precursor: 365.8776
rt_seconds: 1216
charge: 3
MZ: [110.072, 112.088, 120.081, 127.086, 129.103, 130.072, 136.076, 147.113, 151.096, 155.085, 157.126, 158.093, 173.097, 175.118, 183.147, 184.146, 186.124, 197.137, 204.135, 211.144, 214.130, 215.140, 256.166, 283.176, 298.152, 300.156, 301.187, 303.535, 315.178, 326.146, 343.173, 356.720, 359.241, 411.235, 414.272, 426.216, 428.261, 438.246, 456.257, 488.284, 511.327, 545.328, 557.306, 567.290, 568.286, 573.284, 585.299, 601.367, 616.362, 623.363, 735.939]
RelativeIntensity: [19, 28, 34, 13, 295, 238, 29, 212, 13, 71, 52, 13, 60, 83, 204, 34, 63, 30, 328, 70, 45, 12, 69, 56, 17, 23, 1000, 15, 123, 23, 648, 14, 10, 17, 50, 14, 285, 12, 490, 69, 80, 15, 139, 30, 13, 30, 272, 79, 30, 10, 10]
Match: RGELEPLPGK - high, 99%
Calculated monoisotopic mass: 1094.6084 Da; Error: +2.3 ppm; Intensity explained: 78%; Cleavages seen: 8 of 9; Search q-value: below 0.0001; Observed mass: 1094.611 Da
Ions assigned: [(112.088, "Imm-R-17"), (129.103, "y1-18"), (147.113, "y1"), (151.096, "y3^2+"), (186.124, "y2-18"), (204.135, "y2"), (211.144, "int PL"), (214.130, "b2"), (256.166, "y5^2+"), (283.176, "y3-18"), (300.156, "int GEL"), (301.187, "y3"), (315.178, "a3"), (326.146, "b3-17"), (343.173, "b3"), (414.272, "y4"), (428.261, "a4"), (438.246, "b4-18"), (456.257, "b4"), (511.327, "y5"), (557.306, "a5"), (567.290, "b5-18"), (585.299, "b5")]

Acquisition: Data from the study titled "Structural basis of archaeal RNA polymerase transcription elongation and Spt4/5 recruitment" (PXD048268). The material is from Pyrococcus furiosus. The sample: material: His-tag affinity eluate from cell lysate; genotype: His-tagged rpoD (RNA polymerase subunit D); treatment: pulldown bait: His-tagged RNA polymerase; time: 12 hours growth; medium: half-strength SME with yeast extract, peptone, pyruvate; setting: 95 °C, anaerobic. Digested with trypsin. The spectra were recorded on Q Exactive HF.